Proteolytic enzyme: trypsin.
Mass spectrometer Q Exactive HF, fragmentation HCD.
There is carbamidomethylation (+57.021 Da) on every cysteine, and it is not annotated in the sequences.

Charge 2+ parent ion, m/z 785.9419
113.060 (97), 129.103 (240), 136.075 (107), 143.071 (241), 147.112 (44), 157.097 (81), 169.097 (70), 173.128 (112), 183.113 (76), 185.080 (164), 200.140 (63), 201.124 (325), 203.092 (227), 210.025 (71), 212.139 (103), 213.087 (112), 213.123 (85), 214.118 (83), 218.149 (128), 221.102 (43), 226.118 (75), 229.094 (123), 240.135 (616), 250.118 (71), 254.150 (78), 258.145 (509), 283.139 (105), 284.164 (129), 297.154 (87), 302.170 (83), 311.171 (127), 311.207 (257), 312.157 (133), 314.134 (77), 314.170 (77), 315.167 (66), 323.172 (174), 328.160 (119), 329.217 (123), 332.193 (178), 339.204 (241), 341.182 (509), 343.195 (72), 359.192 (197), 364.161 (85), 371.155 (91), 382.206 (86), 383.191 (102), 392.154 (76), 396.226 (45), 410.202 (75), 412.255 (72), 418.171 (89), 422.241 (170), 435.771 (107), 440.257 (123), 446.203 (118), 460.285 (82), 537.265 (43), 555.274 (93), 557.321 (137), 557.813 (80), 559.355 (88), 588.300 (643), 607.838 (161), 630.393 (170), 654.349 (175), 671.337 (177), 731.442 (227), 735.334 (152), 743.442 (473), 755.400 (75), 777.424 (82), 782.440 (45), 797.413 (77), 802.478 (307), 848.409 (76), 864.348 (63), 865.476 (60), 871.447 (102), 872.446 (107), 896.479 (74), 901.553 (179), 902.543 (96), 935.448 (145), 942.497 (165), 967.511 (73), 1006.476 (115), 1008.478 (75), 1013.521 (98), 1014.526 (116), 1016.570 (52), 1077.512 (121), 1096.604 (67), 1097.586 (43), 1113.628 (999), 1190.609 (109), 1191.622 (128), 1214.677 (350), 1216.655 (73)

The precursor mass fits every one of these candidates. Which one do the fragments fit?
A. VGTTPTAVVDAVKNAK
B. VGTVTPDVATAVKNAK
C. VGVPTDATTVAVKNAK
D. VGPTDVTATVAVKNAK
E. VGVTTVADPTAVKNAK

B
Totals of matched b and y ions: 9 for A, 16 for B, 7 for C, 9 for D and 12 for E.

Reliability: firm
Ions assigned: y1 (147.112); y2 (218.149); y3 (332.193); y4 (460.285); y5 (559.355); y6 (630.393); y7 (731.442); y8 (802.478); y9 (901.553); y10 (1016.570); y11 (1113.628); y11(2+) (557.321); y12 (1214.677); y12(2+) (607.838); b2 (157.097); b3 (258.145); y2-H2O (200.140); y2-NH3 (201.124); y3-NH3 (315.167); y11-NH3 (1096.604); b3-H2O (240.135); b4-H2O (339.204); b5-H2O (440.257); a2 (129.103); precursor-NH3(2+) (777.424); int. TVT (302.170); int. PDV (312.157); int. TPD (314.134); int. VATA (343.195); int. GTVT (359.192); int. PDVA (383.191); int. PDVATA (555.274)